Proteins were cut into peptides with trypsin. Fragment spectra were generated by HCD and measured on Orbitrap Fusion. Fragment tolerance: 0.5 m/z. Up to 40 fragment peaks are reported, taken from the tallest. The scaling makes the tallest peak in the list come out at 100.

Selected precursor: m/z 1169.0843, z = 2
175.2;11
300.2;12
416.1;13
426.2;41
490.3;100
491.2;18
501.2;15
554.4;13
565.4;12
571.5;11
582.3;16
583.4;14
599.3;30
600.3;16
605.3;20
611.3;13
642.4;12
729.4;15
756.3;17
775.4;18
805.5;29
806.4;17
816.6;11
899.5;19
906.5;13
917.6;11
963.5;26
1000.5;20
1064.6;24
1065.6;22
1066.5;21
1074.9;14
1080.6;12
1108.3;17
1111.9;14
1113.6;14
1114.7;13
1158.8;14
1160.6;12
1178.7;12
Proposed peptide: NSLGNLFSVEVLTGMGIDPAM[Oxidation]R
Confidence: 90%
Chemical formula: C100H165N27O33S2 | Bond coverage: 8 of 21 | Observed mass: 2336.154 Da | Order not shown by the fragments: N1-L6, F7-L12, G16-I17, P19-M21
Peak assignments: 175.2 = y1, 490.3 = y4, 491.2 = y4 M+1, 571.5 = a6, 582.3 = b6-NH3, 599.3 = b6, 600.3 = b6 M+1, 605.3 = y5, 729.4 = b7-NH3, 775.4 = y7, 805.5 = a8, 816.6 = b8-NH3, 906.5 = y8, 963.5 = y9, 1064.6 = y10